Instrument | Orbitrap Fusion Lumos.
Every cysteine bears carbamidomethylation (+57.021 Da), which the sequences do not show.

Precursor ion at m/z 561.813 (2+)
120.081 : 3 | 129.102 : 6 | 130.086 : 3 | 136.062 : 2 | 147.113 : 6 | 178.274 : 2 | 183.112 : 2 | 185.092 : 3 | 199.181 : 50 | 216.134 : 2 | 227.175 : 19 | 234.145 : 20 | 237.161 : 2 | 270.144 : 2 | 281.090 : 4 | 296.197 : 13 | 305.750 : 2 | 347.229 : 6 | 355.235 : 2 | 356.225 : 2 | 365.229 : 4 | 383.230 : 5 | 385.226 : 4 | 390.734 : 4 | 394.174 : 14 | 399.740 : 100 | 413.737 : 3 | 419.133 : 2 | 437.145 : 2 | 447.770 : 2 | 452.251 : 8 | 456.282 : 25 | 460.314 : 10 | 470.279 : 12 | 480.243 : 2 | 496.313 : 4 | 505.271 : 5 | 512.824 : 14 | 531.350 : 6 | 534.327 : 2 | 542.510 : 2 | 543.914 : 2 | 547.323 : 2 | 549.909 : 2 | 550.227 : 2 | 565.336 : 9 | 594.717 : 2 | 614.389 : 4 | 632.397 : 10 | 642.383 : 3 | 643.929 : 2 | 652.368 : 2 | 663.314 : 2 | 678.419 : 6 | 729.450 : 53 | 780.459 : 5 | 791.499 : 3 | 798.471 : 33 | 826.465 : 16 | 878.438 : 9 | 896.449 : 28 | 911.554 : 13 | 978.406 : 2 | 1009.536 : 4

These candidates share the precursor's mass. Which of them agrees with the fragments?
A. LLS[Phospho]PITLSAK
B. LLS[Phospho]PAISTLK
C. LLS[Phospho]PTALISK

Answer: C
Matched b and y ions stand at 9 for A, 9 for B and 14 for C.

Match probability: 99%
Peaks accounted for:
| m/z | ion |
|---|---|
| 399.740 | y8-H3PO4++ |
| 729.450 | y7 |
| 199.181 | a2 |
| 798.471 | y8-H3PO4 |
| 896.449 | y8 |
| 456.282 | y9-H3PO4++ |
| 234.145 | y2 |
| 227.175 | b2 |
| 512.824 | parent-H3PO4++ |
| 394.174 | b3 |
| 296.197 | b3-H3PO4 |
| 911.554 | y9-H3PO4 |
| 460.314 | y4 |
| 632.397 | y6 |
| 878.438 | y8-H2O |
| 565.336 | b6-H3PO4 |
| 347.229 | y3 |
| 531.350 | y5 |
| 129.102 | y1-H2O |
| 147.113 | y1 |
| 678.419 | b7-H3PO4 |
| 505.271 | y9++ |
| 383.230 | internal-PTAL |
| 496.313 | internal-PTALI |
| 365.229 | y7++ |
| 614.389 | y6-H2O |
| 1009.536 | y9 |
| 281.090 | internal-LS[Phospho] |
| 130.086 | y1-NH3 |
| 791.499 | b8-H3PO4 |
| 216.134 | y2-H2O |
| 270.144 | internal-PTA |
| 356.225 | y7-H2O++ |
| 437.145 | internal-S[Phospho]PTA |
| 663.314 | b6 |